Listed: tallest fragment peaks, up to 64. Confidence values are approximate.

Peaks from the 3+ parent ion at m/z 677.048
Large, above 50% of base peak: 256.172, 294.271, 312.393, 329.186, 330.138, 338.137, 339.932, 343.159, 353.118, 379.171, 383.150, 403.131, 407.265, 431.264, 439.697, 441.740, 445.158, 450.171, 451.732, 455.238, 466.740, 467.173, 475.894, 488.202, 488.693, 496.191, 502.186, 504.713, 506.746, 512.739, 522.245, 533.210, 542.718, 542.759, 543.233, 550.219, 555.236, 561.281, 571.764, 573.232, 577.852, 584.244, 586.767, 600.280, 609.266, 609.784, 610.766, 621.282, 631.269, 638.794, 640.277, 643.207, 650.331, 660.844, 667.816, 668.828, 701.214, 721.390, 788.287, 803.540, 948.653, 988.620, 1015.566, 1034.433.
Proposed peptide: no confident match
Precursor neutral mass: 2028.122 Da

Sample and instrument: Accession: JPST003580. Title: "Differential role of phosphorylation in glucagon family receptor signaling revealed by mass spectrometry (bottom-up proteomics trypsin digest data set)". The sample was sourced from Homo sapiens. Experimental condition: strain: FreeStyle 293-F; material: cells; treatment: biotinylated GCGR antagonist; dose: 1 µM; time: 10 min. Protease used: trypsin.